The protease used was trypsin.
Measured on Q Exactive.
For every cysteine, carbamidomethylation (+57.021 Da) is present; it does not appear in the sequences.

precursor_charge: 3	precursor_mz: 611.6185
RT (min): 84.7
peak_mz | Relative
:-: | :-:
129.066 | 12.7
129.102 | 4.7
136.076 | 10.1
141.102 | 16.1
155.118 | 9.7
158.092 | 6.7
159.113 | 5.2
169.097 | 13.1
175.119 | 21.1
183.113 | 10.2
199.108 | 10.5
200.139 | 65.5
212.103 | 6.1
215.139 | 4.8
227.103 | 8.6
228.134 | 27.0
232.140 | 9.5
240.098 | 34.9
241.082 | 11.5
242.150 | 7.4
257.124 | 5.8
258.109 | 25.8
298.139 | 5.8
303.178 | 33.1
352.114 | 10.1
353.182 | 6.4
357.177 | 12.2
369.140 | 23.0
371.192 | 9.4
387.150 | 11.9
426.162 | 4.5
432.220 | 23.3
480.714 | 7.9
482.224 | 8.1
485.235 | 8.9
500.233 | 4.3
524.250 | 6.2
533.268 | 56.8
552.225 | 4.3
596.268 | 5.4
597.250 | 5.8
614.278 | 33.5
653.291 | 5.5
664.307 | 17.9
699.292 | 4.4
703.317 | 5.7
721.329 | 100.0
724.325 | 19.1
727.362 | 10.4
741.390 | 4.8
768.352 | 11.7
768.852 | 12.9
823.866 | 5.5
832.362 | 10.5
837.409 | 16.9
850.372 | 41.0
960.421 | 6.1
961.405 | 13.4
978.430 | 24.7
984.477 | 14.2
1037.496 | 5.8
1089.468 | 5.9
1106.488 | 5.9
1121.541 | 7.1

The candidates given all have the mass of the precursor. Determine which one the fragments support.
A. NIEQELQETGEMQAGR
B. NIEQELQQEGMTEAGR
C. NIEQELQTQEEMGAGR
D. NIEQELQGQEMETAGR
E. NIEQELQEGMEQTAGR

B
Matched b and y ions by option: 11 for A, 15 for B, 10 for C, 12 for D and 11 for E.

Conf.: 99%
Annotation:
  721.329 y7
  200.139 a2
  533.268 y5
  850.372 y8
  240.098 int(EQ-H2O)
  614.278 b5
  303.178 y3
  228.134 b2
  258.109 int(EQ)
  978.430 y9
  432.220 y4
  369.140 int(EQE-H2O)
  175.119 y1
  664.307 y6
  837.409 b7-H2O
  961.405 y9-NH3
  129.066 int(AG)
  357.177 b3
  387.150 int(EQE)
  832.362 y8-H2O
  727.362 b6
  232.140 y2
  371.192 int(IEQ)
  485.235 b4
  480.714 y9-H2O 2+
  242.150 int(LQ)
  158.092 y1-NH3
  353.182 int(IEQ-H2O)
  960.421 y9-H2O
  1089.468 y10-NH3
  1106.488 y10
  597.250 b5-NH3
  257.124 int(QQ)
  703.317 y7-H2O
  596.268 b5-H2O
  500.233 int(IEQE)